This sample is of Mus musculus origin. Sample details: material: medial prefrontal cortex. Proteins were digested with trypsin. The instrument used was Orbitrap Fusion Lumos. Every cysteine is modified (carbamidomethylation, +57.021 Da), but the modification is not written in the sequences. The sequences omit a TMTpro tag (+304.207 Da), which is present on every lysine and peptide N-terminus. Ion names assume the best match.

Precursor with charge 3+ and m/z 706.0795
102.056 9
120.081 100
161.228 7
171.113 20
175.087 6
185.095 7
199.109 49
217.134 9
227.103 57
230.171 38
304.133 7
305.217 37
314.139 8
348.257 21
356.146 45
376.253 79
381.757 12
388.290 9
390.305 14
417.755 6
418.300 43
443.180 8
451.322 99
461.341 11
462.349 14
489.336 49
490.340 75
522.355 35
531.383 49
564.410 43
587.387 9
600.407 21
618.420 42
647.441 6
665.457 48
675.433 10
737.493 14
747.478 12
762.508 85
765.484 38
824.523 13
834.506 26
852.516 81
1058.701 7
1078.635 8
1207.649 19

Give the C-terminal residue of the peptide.
Lysine, symbol K.

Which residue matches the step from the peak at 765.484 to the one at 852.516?
Peak-to-peak difference 87.032; matches serine (S), residue mass 87.032.

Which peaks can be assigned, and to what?
451.322 [y1 +K], 564.410 [y2 +L], 665.457 [y3 +T], 762.508 [y4 +P], 381.757 [y4++], 418.300 [b1 +L], 531.383 [b2 +L], 618.420 [b3 +S], 765.484 [b4 +F], 852.516 [b5 +S], 1207.649 [b8 +PEE], 647.441 [y3-H2O], 600.407 [b3-H2O], 747.478 [b4-H2O], 834.506 [b5-H2O], 390.305 [a1], 737.493 [a4], 824.523 [a5], 171.113 [int. PT-CO], 199.109 [int. PT], 227.103 [int. PE], 356.146 [int. PEE], 443.180 [int. SPEE], 102.056 [imm(E)], 120.081 [imm(F)], 305.217 [tag ion]

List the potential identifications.
LLSFSPEEFPTLK
Confidence: very strong

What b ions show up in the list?
b1, b2, b3, b4, b5 and b8.

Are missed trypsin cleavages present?
Zero missed sites.

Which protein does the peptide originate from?
Protein PRRC2B (Prrc2b, Q7TPM1), residues 164 to 176.